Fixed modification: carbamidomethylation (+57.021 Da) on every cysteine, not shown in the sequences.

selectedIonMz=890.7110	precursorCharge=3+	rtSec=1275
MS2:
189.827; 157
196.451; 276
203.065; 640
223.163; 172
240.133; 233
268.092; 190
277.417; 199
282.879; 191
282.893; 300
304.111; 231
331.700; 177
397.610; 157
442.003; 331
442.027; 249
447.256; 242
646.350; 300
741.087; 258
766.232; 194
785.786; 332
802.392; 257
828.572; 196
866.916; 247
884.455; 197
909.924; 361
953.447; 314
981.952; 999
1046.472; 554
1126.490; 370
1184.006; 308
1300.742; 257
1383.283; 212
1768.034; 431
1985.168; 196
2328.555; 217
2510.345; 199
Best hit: SDTDCEGSSESENQRENVAQTAQK
Est. probability: 90%
Lower-ranked matches: none close
Modifications: only the fixed ones | Formula: C101H164N34O49S | Calculated monoisotopic mass: 2669.1107 Da | Mass error: +0.2 ppm | Backbone bonds with an ion: 9 of 23 | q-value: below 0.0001 | Precursor neutral mass: 2669.111 Da | Residues whose order the peaks leave open: S1-D2, S9-V18, A19-Q20, T21-K24
Peak labels: 203.065: b_2, 304.111: b_3, 447.256: y_4, 646.350: y_6, 909.924: y_16++, 953.447: y_17++, 981.952: y_18++, 1046.472: y_19++, 1126.490: y_20++, 1184.006: y_21++

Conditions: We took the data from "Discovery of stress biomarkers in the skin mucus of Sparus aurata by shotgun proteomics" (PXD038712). The sample is from Sparus aurata. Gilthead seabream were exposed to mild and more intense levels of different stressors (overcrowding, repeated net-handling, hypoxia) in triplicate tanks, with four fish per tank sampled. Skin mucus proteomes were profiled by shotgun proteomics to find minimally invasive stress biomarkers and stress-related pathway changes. Recorded for this sample: material: skin mucus; treatment: repeated net-handling. The peptides come from proteins digested with trypsin. For these measurements the instrument was Q Exactive.